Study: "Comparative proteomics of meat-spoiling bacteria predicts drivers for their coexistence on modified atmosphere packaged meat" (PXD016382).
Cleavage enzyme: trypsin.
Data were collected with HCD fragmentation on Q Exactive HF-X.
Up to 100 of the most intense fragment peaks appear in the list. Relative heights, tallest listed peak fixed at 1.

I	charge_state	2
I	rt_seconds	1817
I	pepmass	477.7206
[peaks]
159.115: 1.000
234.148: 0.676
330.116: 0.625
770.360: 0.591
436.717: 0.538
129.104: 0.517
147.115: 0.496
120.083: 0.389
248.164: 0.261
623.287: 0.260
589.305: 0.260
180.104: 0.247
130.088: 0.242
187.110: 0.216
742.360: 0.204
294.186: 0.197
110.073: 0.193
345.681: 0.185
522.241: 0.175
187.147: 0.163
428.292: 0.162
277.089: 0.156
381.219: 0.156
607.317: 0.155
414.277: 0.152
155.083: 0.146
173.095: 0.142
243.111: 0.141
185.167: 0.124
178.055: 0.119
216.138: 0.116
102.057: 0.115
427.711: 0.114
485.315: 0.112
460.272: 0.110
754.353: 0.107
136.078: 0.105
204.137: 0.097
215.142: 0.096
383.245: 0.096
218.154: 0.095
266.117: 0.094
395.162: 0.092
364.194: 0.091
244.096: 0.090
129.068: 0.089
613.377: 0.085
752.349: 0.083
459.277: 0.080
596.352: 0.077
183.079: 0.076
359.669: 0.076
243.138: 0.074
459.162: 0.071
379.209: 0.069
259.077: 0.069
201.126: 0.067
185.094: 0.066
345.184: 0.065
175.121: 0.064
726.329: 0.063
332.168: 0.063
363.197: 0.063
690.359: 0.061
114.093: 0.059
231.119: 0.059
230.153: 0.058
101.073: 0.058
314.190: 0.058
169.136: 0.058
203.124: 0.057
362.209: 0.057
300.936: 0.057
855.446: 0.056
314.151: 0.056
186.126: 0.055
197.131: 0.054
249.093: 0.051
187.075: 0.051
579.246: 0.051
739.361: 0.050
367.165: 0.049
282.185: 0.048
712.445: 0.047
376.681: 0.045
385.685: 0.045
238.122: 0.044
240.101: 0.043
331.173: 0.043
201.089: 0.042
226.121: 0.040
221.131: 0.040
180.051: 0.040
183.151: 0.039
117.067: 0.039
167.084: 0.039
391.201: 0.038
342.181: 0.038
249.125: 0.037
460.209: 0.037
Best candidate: EAM[Oxidation]EPSFK (confident)
Mods: oxidation on M3 | Precursor mass error: +10.7 ppm | Cleavages seen: 5 of 7 | Measured neutral mass: 953.427 Da
What each peak is: a1 at 102.057, immonium F at 120.083, y1-H2O at 129.104, y1-NH3 at 130.088, y1 at 147.115, a2 at 173.095, b2-H2O at 183.079, b2 at 201.089, y2 at 294.186, b3-H2O at 330.116, internal-PSF at 332.168, y3-NH3 at 364.194, y3 at 381.219, b4-H2O at 459.162, y5-H2O at 589.305, y5 at 607.317, y6-CH4SO at 690.359, y6 at 754.353
Probable co-eluting peptide: AGNVQAPIGK/2 at m/z 477.78, with b2 at 129.068, y2 at 204.137, b3 at 243.111, b4 at 342.181, y4 at 414.277, y5 at 485.315, y6 at 613.377, y7 at 712.445